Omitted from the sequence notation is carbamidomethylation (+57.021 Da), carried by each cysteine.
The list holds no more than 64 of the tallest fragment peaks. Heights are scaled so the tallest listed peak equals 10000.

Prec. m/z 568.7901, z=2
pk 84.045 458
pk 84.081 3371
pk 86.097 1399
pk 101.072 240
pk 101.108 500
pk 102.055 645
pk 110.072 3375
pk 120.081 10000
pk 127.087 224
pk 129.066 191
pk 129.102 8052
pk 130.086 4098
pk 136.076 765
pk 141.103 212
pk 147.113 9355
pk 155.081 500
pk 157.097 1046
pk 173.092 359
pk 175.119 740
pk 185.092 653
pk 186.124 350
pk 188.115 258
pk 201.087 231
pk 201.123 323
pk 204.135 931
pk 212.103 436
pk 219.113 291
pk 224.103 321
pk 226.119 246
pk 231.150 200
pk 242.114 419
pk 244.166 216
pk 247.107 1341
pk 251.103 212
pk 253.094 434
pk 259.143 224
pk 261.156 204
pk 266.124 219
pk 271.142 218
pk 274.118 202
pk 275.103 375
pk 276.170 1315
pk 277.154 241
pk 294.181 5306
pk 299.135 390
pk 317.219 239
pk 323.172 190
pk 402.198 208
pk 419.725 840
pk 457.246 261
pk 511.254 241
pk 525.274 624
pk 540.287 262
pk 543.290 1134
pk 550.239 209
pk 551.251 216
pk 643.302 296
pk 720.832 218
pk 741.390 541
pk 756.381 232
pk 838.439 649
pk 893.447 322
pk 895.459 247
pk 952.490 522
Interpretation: SPGGPPTPGGANK
ID confidence: high
PTMs: none; Formula: C48H77N15O17; Error: +3.0 ppm; Share of listed intensity explained: 49%; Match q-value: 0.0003; Order not shown by the fragments: P6-T7, P8-A11
Fragment annotation: 84.081 -> Imm-K-NH3 | 101.108 -> Imm-K | 129.102 -> y1-H2O | 130.086 -> y1-NH3 | 147.113 -> y1 | 157.097 -> a2 | 185.092 -> b2 | 212.103 -> internal PGG | 224.103 -> b3-H2O | 242.114 -> b3 | 261.156 -> y2 | 271.142 -> a4 | 299.135 -> b4 | 419.725 -> y9++ | 525.274 -> y12++ | 543.290 -> y6 | 741.390 -> y8 | 838.439 -> y9 | 895.459 -> y10 | 952.490 -> y11

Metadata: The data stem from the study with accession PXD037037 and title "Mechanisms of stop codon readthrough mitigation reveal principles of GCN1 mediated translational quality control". Species in the dataset: Caenorhabditis elegans and Homo sapiens. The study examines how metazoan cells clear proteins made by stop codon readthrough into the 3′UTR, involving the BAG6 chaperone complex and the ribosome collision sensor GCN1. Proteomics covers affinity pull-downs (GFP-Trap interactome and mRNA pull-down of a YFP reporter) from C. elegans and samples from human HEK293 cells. The peptides come from proteins digested with trypsin. Instrument: Q Exactive HF; fragmentation: HCD.